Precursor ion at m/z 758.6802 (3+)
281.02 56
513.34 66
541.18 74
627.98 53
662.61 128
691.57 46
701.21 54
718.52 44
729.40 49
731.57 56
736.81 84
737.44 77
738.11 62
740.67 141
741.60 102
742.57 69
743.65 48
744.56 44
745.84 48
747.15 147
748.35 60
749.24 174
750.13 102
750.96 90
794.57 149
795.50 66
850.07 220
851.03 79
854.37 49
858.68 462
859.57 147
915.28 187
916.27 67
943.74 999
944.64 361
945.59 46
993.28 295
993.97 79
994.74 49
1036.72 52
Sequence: SNSVGIQDAFN[+0.9840]DGSDSTFQKR
Confidence: very low, 30%
Runners-up: SN[+0.9840]SVGIQDAFNDGSDSTFQKR (very low, 25%); SNSVGIQ[+0.9840]DAFNDGSDSTFQKR (very low, 20%)
These differ only in where the modification sits.
Observed mass: 2273.019 Da
Annotated peaks under the best match:
y9++: 513.34
b6-NH3: 541.18
y18+++ or y5-NH3: 662.61
y13++: 737.44
b15-H2O++: 745.84
y15-H2O++: 850.07
b9-H2O: 854.37
y15++: 858.68
y16++: 915.28
y17++: 943.74
y18++: 993.28

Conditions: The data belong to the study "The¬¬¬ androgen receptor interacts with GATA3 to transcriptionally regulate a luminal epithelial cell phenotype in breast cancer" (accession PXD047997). Taxon: Homo sapiens. Recorded for this sample: material: breast cancer cell line chromatin; extract: chromatin immunoprecipitation (RIME). Digestion was done with trypsin. MS/MS on LTQ Orbitrap Velos, fragmentation by CID. Fragment tolerance: 0.5 m/z.